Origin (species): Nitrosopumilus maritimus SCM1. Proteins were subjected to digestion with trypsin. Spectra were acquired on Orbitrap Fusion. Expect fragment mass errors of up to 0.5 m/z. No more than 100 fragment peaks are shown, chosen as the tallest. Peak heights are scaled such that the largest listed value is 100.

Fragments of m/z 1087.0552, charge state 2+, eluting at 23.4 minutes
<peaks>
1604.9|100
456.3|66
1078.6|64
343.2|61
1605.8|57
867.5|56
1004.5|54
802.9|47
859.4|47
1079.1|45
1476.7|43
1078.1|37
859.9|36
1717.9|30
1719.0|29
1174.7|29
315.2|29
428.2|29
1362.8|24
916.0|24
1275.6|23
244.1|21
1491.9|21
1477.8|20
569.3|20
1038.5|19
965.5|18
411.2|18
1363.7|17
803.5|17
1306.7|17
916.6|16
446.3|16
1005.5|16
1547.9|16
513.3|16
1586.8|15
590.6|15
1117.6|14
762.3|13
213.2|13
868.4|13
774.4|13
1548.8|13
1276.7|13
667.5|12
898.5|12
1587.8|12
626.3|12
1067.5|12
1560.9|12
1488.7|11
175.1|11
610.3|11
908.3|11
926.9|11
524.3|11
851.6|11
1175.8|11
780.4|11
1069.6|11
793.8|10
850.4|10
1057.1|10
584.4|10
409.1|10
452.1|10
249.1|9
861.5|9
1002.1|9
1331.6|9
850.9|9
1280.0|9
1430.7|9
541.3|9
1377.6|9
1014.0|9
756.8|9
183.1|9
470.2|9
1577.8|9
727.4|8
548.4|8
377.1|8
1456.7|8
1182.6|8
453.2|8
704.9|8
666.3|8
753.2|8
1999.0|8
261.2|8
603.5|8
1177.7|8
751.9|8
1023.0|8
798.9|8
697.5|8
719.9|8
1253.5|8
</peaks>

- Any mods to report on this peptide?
  No.

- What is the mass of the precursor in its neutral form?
  Result 2172.096 Da; calc: (m/z − 1.00728) × 2.

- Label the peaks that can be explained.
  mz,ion
175.1,y1
446.3,y4
666.3,y6
780.4,y7
867.5,y8
1004.5,y9
1117.6,y10
1174.7,y11
1275.6,y12
1362.8,y13
1476.7,y14
1547.9,y15
1604.9,y16
802.9,y16++
1717.9,y17
859.4,y17++
916.0,y18++
965.5,y19++
1023.0,y20++
244.1,b3
343.2,b4
456.3,b5
569.3,b6
626.3,b7
697.5,b8
898.5,b10
1306.7,b14
1999.0,b21
850.4,y8-NH3
1586.8,y16-H2O
1038.5,b12-H2O
315.2,a4
541.3,a6
428.2,a5 or y4-H2O
1078.1,precursor-H2O++
868.4,y8 isotope
1005.5,y9 isotope
1175.8,y11 isotope
1276.7,y12 isotope
1363.7,y13 isotope
1477.8,y14 isotope
1548.8,y15 isotope
1587.8,y16-H2O isotope
1605.8,y16 isotope
1719.0,y17 isotope

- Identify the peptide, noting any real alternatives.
  AGDVIIGANSTGIHSNGYSLAR [99%]

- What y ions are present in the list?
  y1, y4, y6, y7, y8, y9, y10, y11, y12, y13, y14, y15, y16, y17, y18, y19 and y20.

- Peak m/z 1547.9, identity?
  The ion observed at m/z 1547.9 is y15. It represents the last 15 residues (ANSTGIHSNGYSLAR), charge 1+.

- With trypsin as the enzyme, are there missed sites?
  No, none.